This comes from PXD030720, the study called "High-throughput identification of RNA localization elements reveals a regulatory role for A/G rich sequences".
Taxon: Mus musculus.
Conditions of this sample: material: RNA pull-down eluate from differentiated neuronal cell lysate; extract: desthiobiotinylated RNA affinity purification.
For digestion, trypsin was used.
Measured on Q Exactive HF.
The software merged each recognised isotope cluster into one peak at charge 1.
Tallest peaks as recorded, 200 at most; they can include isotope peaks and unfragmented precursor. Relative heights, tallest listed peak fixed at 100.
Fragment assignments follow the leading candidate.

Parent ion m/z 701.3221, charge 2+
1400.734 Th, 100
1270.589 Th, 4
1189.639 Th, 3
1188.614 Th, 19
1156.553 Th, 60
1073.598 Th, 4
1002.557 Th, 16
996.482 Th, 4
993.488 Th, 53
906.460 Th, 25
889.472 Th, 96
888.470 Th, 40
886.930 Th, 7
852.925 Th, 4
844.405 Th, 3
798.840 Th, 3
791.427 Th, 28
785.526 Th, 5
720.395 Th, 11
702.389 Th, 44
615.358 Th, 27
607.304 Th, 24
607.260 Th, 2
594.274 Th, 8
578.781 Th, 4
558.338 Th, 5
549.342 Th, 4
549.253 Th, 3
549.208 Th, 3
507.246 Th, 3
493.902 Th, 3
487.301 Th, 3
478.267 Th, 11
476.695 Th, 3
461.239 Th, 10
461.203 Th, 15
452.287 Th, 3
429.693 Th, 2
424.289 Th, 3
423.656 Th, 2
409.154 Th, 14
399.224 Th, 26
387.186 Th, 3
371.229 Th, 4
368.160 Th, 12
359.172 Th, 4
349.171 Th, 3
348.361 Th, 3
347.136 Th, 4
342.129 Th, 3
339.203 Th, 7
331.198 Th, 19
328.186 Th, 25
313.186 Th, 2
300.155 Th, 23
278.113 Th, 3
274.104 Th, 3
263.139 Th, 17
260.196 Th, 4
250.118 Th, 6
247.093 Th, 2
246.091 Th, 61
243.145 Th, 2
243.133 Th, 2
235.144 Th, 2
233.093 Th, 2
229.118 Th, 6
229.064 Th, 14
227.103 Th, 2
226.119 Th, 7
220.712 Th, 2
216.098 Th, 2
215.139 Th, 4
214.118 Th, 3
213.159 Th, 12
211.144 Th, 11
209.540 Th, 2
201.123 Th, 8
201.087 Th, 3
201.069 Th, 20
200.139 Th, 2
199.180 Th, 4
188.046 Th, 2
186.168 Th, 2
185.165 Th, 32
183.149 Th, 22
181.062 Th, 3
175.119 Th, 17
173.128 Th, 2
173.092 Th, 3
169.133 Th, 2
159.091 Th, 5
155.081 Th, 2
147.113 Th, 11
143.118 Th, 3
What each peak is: y1+ (147.113), imm(W) (159.091), b2-NH3+ (229.064), b2+ (246.091), b2+ iso1 (247.093), y2+ (260.196), int SDA (274.104), int DAI (300.155), int SDAI (387.186), b3+ (409.154), int IEW(+31.99) (461.203), y3-NH3+ (461.239), y3+ (478.267), y9++ (578.781), y4+ (607.304), y5+ (720.395), y6+ (791.427), y7+ (906.460), y8+ (993.488), y9+ (1156.553), y10+ (1270.589)
Proposed peptide: MNYSDAIEW(+31.99)LK [fairly high, 90%]
Modifications: dioxidation on W9
Share of listed intensity explained: 34%
Cleavages seen: 10 of 10
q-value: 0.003
Protein match: Asparagine--tRNA ligase, cytoplasmic (Nars1, Q8BP47)
Protein positions: 402-412
Residues whose order the peaks leave open: none